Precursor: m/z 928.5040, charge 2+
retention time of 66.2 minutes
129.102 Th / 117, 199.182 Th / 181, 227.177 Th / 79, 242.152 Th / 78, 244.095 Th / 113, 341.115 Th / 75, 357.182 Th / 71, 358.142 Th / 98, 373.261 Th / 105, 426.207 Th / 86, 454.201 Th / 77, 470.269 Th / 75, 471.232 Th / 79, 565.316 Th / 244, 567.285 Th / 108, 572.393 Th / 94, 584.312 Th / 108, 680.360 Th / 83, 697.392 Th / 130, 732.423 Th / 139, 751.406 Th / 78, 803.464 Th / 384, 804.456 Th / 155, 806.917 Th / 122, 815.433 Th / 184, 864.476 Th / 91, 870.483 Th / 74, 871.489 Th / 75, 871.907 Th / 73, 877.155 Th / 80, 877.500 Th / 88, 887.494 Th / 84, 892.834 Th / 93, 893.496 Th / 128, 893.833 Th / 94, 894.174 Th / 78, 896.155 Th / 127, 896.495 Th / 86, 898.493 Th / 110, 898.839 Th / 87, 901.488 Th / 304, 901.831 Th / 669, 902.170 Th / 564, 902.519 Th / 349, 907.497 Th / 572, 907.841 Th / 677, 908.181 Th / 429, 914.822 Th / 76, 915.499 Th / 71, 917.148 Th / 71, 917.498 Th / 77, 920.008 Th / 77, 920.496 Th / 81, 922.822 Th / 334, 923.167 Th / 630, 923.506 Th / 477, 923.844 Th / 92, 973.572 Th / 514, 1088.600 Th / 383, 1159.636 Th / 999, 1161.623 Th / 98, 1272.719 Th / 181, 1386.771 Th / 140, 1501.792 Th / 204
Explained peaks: 373.261 = y3, 572.393 = y5, 732.423 = y6, 803.464 = y7, 902.519 = y8, 973.572 = y9, 1088.600 = y10, 1159.636 = y11, 1272.719 = y12, 1386.771 = y13, 1501.792 = y14, 751.406 = y14^2+, 815.433 = y15^2+, 227.177 = b2, 470.269 = b4, 584.312 = b5, 697.392 = b6, 806.917 = y15-NH3^2+, 567.285 = b5-NH3, 680.360 = b6-NH3, 199.182 = a2, 920.008 = prec-NH3^2+, 242.152 = internal-AVA, 357.182 = internal-LQD, 358.142 = internal-QDN
Possible sequences: {"LLQDNIADAVAC(cam)AKRVV": "99%"}
Elemental formula: C79H138N24O25S; Monoisotopic mass: 1854.9986 Da; Precursor error: -2.8 ppm; Matched intensity: 40%; Bond coverage: 12 of 16; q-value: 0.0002; Source protein: Lysozyme C (LYZ, P61626); Residues: 102-118; Precursor neutral mass: 1854.993 Da; Order not fixed by the main ion series: A13-K14, R15-V17

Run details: Sample from Homo sapiens. Conditions of this sample: material: tear fluid; extract: endogenous peptides (10 kDa filtrate). Protease digestion: not performed. Precursors were fragmented using HCD; instrument: Orbitrap Eclipse.